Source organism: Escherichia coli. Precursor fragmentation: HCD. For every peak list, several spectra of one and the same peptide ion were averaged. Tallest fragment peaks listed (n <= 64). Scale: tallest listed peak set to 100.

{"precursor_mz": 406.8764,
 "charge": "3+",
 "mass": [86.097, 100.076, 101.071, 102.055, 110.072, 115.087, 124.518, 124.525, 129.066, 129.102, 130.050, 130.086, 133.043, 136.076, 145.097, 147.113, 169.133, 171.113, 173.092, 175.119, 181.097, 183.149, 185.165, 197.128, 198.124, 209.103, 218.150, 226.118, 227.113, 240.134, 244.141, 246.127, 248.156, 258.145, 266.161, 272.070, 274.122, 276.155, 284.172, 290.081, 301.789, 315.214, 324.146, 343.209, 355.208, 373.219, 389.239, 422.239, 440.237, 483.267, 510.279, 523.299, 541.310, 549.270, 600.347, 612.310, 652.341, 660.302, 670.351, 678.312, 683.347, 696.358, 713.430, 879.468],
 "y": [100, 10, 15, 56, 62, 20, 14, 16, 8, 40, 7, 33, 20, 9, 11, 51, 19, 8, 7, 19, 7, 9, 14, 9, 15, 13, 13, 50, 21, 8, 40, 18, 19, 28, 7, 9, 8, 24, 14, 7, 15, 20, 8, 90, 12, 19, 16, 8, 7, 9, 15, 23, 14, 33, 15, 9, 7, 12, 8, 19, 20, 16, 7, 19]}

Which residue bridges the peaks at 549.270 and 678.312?
Peak-to-peak difference 129.042; matches glutamate (E), residue mass 129.043.

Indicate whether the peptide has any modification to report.
Yes, it carries carbamidomethylation on C7.

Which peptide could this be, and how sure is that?
SRVPTEC(cam)IEK (confidence 99%)

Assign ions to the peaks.
147.113 -> y1 | 276.155 -> y2 | 389.239 -> y3 | 549.270 -> y4 | 678.312 -> y5 | 244.141 -> b2 | 343.209 -> b3 | 541.310 -> b5 | 670.351 -> b6 | 129.102 -> y1-H2O | 130.086 -> y1-NH3 | 258.145 -> y2-H2O | 660.302 -> y5-H2O | 227.113 -> b2-NH3 | 523.299 -> b5-H2O | 652.341 -> b6-H2O | 315.214 -> a3 | 169.133 -> int. VP-CO | 197.128 -> int. VP | 246.127 -> int. C(cam)I-CO | 272.070 -> int. EC(cam)-H2O | 274.122 -> int. C(cam)I | 290.081 -> int. EC(cam) | 86.097 -> imm L/I | 102.055 -> imm E | 133.043 -> imm C(cam)

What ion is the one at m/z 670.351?
m/z: 670.351 | Ion: b6 | Description: the first 6 residues (SRVPTE), charge 1+

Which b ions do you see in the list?
b2, b3, b5 and b6.

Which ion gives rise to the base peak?
m/z 86.097 is labelled imm L/I, which refers to the immonium ion of leucine or isoleucine.

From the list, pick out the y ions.
y1, y2, y3, y4 and y5.